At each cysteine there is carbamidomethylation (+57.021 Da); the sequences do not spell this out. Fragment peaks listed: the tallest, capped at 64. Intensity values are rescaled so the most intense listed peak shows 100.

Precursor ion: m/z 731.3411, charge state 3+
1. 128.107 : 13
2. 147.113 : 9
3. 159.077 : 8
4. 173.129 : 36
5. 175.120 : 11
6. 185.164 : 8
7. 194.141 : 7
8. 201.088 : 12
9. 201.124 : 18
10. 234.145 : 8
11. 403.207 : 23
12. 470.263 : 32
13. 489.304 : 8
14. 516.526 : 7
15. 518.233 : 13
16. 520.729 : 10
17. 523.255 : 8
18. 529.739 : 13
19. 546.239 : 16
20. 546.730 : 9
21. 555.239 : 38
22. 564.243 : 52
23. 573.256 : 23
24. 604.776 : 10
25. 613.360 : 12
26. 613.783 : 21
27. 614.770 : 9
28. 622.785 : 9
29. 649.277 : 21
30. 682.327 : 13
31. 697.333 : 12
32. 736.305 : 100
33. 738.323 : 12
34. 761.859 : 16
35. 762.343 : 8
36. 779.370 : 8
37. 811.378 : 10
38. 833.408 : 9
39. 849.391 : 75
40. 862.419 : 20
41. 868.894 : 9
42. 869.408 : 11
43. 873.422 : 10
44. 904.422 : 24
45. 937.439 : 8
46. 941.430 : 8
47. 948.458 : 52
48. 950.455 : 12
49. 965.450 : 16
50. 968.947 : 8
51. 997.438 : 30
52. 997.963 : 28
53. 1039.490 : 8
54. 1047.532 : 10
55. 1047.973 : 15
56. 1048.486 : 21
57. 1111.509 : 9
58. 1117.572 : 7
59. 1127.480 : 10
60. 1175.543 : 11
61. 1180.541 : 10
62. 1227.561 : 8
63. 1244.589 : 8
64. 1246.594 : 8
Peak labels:
* 173.13 = int(IS-CO)
* 175.12 = y1
* 201.12 = int(IS)
* 403.21 = y3
* 518.23 = y4
* 520.73 = b9-H2O++
* 529.74 = b9++
* 564.24 = b10-H2O++
* 573.26 = b10++
* 613.78 = b11-H2O++
* 622.79 = b11++
* 649.28 = y5
* 736.31 = y6
* 738.32 = b6-NH3
* 849.39 = y7
* 948.46 = y8
* 950.46 = y17-NH3++
* 1047.53 = y9
* 1127.48 = b10-H2O
Sequences that fit:
#1 QM(ox)QTHISDTSVVLSMDNNR: 0.95
PTMs: oxidation on M2; Formula: C87H146N28O34S2; Monoisotopic mass: 2190.9998 Da; Mass error: +0.8 ppm; Matched intensity: 48%; Bonds covered: 9 of 18; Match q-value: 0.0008; Observed mass: 2191.001 Da

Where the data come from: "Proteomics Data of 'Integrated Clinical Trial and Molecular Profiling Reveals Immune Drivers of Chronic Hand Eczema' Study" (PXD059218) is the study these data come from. The analysed material came from Homo sapiens. Sample details: material: skin. Enzyme used for proteolysis: trypsin. Note that the data were acquired on Orbitrap Exploris 480 with HCD fragmentation.